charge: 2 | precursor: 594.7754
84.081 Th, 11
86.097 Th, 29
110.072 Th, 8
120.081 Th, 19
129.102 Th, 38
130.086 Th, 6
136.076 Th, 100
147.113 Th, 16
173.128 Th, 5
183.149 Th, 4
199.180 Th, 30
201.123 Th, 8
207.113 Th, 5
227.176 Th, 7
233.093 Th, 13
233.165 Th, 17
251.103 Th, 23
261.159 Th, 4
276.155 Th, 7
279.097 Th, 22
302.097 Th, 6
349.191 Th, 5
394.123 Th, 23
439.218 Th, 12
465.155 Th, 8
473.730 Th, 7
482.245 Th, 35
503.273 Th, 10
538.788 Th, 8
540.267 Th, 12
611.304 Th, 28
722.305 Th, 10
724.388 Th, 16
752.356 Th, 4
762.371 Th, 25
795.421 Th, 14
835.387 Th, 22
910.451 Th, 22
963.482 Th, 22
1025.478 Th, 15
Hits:
- YDDAIATYEK 99%
PTMs: none
Formula: C53H77N11O20
Calculated monoisotopic mass: 1187.5346 Da
Intensity explained: 59%
Bond coverage: 9 of 9
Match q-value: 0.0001
Species: Psylliodes chrysocephalus
Observed mass: 1187.536 Da
Stretches of unproven order: none
Fragment ions: Imm-K-NH3 = 84.081, Imm-L/I = 86.097, y1-H2O = 129.102, y1-NH3 = 130.086, Imm-Y = 136.076, y1 = 147.113, a2 = 251.103, y2 = 276.155, b2 = 279.097, DDA internal = 302.097, b3 = 394.123, y3 = 439.218, y4 = 540.267, y5 = 611.304, y6 = 724.388, y7 = 795.421, y8 = 910.451, y9 = 1025.478
Likely also present: LIKLEEDMAK [z=2] - b2 = 227.176, y3 = 349.191, y6 = 722.305, y7 = 835.387, y8 = 963.482

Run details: Species of origin: Psylliodes chrysocephalus. Sample conditions: material: whole body, adult females (pool of 4). The digestion used trypsin. Fragmentation: HCD; instrument: Q Exactive.